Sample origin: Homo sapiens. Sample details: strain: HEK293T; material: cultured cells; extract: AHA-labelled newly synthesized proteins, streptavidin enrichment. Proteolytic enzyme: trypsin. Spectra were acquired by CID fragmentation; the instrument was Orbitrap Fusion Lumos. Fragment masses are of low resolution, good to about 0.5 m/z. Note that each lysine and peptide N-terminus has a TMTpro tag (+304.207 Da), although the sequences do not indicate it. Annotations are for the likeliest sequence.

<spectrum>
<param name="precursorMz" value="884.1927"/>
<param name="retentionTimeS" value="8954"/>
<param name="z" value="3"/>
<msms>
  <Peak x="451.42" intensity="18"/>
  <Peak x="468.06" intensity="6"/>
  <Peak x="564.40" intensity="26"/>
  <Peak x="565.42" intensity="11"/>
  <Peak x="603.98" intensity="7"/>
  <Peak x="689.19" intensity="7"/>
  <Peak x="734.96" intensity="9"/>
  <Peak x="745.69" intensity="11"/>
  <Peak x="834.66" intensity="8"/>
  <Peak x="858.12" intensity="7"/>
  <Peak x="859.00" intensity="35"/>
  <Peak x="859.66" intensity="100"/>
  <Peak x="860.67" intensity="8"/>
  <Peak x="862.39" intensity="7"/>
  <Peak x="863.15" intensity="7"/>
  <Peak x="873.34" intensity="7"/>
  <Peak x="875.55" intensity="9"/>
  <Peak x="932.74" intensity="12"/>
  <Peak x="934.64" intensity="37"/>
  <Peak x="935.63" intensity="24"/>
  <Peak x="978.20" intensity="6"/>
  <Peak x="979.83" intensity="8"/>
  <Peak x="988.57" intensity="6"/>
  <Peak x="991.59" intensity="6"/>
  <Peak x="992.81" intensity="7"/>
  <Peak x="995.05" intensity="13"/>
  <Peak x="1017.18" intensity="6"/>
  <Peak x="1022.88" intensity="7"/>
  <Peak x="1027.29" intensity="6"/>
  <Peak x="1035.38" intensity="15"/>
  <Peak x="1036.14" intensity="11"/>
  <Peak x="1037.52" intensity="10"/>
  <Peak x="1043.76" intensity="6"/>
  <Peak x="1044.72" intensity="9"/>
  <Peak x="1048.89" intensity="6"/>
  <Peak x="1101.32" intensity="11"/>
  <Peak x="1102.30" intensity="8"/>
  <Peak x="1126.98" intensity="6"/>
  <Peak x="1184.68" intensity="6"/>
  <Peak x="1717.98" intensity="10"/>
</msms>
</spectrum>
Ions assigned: 451.42 -> y1 +K; 564.40 -> y2 +I; 934.64 -> y6; 468.06 -> y6 2+; 1043.76 -> y17 2+; 1037.52 -> b7; 689.19 -> b10 2+ +PEL; 745.69 -> b11 2+ +L; 859.00 -> b13 2+ +NL; 995.05 -> b16 2+ +PSS; 1035.38 -> b17-H2O 2+ or y17-NH3 2+; 935.63 -> y6 isotope
Putative IDs: {"FLSLASNPELLNLPSSVIK": 0.90}
PTMs: only the fixed ones
Elemental formula: C110[13C]14H206N24[15N]4O34
Calculated mass: 2649.5602 Da
Share of listed intensity explained: 40%
Bonds covered: 8 of 18
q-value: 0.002
Source protein: Serine/threonine-protein kinase Nek2 (NEK2, P51955)
Protein positions: 363-381
Stretches of unproven order: F1-L2, S3-N7, P8-L10, N12-L13, P14-S16